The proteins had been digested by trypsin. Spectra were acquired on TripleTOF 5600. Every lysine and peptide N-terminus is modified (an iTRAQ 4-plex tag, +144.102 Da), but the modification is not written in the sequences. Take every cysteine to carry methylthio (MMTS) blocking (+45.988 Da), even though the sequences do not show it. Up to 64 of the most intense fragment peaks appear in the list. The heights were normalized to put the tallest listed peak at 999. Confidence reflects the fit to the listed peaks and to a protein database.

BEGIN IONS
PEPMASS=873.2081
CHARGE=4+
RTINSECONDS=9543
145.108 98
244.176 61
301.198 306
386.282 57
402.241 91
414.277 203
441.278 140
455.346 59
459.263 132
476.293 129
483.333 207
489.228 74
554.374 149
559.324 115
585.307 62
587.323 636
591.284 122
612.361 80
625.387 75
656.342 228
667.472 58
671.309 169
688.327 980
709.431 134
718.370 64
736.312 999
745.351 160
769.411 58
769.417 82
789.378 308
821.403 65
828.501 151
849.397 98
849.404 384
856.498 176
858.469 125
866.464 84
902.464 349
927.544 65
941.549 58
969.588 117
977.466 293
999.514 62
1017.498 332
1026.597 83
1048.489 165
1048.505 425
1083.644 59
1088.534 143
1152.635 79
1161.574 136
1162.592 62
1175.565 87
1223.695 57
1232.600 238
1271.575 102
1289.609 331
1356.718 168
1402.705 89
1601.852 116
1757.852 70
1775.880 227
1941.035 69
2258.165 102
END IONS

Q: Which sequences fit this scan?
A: VASGQCIQALAPKLPEFIGGSADLTPSNNTR - confident, 99%

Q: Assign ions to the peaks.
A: whole tag (145.108), b1 (244.176), b3 (402.241), b4 (459.263), int. LAPK (554.374), b5 (587.323), y5 (591.284), y6-NH3 (671.309), y6 (688.327), int. PKLPE (709.431), b6 (736.312), y7 (789.378), a7 (821.403), b7 (849.404), int. PKLPEF (856.498), y8 (902.464), b8 (977.466), y9 (1017.498), b9 (1048.505), y10 (1088.534), b10 (1161.574), y11 (1175.565), b11 (1232.600), y13-H2O (1271.575), y13 (1289.609), y14 (1402.705), b13 (1601.852), y17-H2O (1757.852), y17 (1775.880), b16 (1941.035), y20 (2258.165)

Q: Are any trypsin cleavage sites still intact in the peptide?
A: 1: after K13.

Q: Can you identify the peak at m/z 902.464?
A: For m/z 902.464, the assignment is y8: the last 8 residues (LTPSNNTR), charge 1+.

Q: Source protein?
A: Transketolase (tkt-2, B7JBD0), residues 358 to 388.